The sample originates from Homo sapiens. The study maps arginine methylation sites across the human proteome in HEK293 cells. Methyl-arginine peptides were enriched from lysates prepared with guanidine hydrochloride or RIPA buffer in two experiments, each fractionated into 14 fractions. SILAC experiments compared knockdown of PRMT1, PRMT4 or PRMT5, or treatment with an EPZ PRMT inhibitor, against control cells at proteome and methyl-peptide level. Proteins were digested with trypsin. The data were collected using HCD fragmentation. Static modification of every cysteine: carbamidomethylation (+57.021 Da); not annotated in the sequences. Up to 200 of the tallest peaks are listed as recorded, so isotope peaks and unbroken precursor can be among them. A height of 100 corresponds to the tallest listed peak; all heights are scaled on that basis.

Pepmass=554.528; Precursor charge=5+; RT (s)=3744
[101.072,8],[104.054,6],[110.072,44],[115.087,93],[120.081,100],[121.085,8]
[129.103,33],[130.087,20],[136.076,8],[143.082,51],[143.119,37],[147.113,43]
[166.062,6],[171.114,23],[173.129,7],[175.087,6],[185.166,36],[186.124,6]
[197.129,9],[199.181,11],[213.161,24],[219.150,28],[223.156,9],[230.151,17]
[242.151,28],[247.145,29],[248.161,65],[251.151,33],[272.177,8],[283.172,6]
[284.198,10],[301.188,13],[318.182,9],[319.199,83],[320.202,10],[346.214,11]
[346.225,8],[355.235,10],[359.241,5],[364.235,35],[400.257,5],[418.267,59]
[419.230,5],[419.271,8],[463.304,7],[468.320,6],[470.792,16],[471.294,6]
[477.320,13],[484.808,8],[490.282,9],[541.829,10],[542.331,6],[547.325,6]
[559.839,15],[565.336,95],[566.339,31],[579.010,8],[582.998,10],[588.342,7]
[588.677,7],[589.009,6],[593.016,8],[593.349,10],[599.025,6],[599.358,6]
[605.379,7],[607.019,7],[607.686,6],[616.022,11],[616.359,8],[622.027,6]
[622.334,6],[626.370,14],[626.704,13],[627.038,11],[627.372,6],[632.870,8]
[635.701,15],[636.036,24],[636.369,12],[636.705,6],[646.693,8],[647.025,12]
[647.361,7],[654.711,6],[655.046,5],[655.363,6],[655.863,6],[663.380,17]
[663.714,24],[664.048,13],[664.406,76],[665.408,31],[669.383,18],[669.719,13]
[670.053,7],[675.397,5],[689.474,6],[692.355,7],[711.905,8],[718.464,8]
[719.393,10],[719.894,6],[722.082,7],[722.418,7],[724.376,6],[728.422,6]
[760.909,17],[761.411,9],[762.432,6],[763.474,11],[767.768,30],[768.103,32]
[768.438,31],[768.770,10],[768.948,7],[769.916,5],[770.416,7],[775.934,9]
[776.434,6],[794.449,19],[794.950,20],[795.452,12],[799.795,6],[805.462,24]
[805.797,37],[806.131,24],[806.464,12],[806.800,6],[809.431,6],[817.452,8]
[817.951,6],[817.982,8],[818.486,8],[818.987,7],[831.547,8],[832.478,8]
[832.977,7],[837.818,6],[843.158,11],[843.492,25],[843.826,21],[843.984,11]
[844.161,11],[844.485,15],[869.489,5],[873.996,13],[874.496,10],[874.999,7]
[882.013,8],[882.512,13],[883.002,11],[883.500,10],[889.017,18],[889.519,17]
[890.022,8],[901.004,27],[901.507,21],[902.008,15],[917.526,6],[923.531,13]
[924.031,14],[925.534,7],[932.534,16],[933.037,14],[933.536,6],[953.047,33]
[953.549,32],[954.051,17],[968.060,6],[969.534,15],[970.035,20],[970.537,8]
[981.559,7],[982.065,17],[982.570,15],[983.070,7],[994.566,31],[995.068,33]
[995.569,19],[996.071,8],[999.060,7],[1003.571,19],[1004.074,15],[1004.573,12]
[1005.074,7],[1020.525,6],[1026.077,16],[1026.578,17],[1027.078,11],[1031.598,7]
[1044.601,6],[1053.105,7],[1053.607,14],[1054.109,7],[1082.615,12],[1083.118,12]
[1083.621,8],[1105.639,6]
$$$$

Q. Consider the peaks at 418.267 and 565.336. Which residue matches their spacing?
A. The spacing comes out at 147.069. That corresponds to phenylalanine (F), residue mass 147.068.

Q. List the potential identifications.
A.
#1 AAVLLHLLHNVVRPQDQTVVFVATK (prob. 0.99)

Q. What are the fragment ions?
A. 120.081: imm. F, 565.336: y5+, 115.087: a2+, 319.199: y3+, 664.406: y6+, 248.161: y2+, 418.267: y4+, 143.082: b2+, 110.072: imm. H, 147.113: y1+, 805.797: y21+++ isotope, 143.119: int AV-CO, 185.166: int VL-CO, 364.235: int LLH, 251.151: int LH, 129.103: y1-H2O+, 995.068: b18-H2O++ isotope, 953.047: b17++, 953.549: b17++ isotope, 768.103: y20+++ isotope, 768.438: y20+++ 2nd isotope, 994.566: b18-H2O++, 566.339: y5+ isotope, 665.408: y6+ isotope, 767.768: y20+++, 247.145: int VF, 219.150: int VF-CO, 242.151: b3+, 901.004: y16++, 843.492: y22+++ isotope, 805.462: y21+++, 213.161: int VL, 806.131: y21+++ 2nd isotope, 636.036: b17+++ isotope, 171.114: int AV, 843.826: y22+++ 2nd isotope, 901.507: y16++ isotope, 794.950: y14++ isotope, 970.035: y17++ isotope, 130.087: y1-NH3+, 995.569: b18-H2O++ 2nd isotope, 794.449: y14++, 1003.571: b18++, 669.383: b18+++, 889.017: b16++, 1026.578: y18++ isotope, 230.151: y2-H2O+, 889.519: b16++ isotope, 954.051: b17++ 2nd isotope, 1026.077: y18++, 635.701: b17+++, 844.485: y15++ isotope, 902.008: y16++ 2nd isotope, 1004.074: b18++ isotope, 969.534: y17++, 1053.607: b19++ isotope, 477.320: int LLHL, 669.719: b18+++ isotope, 301.188: y3-H2O+, 1082.615: y19++, 795.452: y14++ 2nd isotope, 1004.573: b18++ 2nd isotope, 647.025: y17+++ isotope, 806.464: y21+++ 3rd isotope, 1083.118: y19++ isotope, 636.369: b17+++ 2nd isotope, 1027.078: y18++ 2nd isotope, 843.158: y22+++, 844.161: y22+++ 3rd isotope, 763.474: y7+, 346.214: int VVF, 843.984: y15++, 320.202: y3+ isotope, 355.235: b4+, 541.829: b10++, 593.349: b16+++ isotope, 284.198: int AVL, 768.770: y20+++ 3rd isotope, 223.156: int LH-CO, 318.182: int FVA, 121.085: imm. F isotope, 718.464: b7+, 484.808: b9++, 996.071: b18-H2O++ 3rd isotope, 831.547: b8+, 970.537: y17++ 2nd isotope, 419.271: y4+ isotope, 1083.621: y19++ 2nd isotope, 890.022: b16++ 2nd isotope, 646.693: y17+++, 101.072: imm. Q, 593.016: b16+++, 605.379: b6+, 647.361: y17+++ 2nd isotope, 1053.105: b19++, 722.418: y19+++ isotope, 722.082: y19+++, 1054.109: b19++ 2nd isotope, 463.304: int VLLH, 1005.074: b18++ 3rd isotope, 670.053: b18+++ 2nd isotope, 547.325: y5-H2O+, 636.705: b17+++ 3rd isotope, 1044.601: b19-NH3++, 283.172: y5++, 468.320: b5+, 542.331: b10++ isotope, 419.230: int FVAT, 400.257: y4-H2O+

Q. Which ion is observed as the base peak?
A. Ion imm. F is the peak at m/z 120.081: the immonium ion of phenylalanine.

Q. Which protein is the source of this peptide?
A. ATP-dependent RNA helicase DDX54 (DDX54, Q8TDD1), residues 324 to 348.